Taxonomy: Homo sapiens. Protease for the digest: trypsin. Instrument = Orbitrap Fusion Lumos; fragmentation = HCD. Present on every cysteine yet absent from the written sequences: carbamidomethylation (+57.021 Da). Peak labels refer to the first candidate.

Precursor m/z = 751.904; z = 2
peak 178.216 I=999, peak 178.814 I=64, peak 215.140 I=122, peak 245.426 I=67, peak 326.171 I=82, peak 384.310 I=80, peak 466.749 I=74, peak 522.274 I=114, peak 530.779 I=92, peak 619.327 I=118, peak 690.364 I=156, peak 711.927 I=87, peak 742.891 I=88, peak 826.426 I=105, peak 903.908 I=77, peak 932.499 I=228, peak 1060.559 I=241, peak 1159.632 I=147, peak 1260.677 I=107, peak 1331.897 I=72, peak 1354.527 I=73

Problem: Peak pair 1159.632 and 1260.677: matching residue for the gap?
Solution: Subtraction gives 101.045, which matches the residue mass of threonine (T) (101.048).

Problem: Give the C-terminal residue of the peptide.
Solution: Arginine, i.e. R.

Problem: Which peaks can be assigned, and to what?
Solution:
1060.559  y8
932.499  y7
690.364  y6
1159.632  y9
215.140  a2
619.327  y5
522.274  y8-17^2
1260.677  y10
530.779  y8^2
742.891  precursor-18^2
326.171  b3-18
466.749  y7^2

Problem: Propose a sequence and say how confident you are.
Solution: ELTVQK(+114.04)AEALMR, probability 0.99

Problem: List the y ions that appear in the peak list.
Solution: y5, y6, y7, y8, y9 and y10.

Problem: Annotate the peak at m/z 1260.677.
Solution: The ion observed at m/z 1260.677 is y10. It represents the last 10 residues (TVQKAEALMR), charge 1+.

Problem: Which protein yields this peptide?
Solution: Protein cholesin (CHLSN, Q9BRJ6), residues 157 to 168.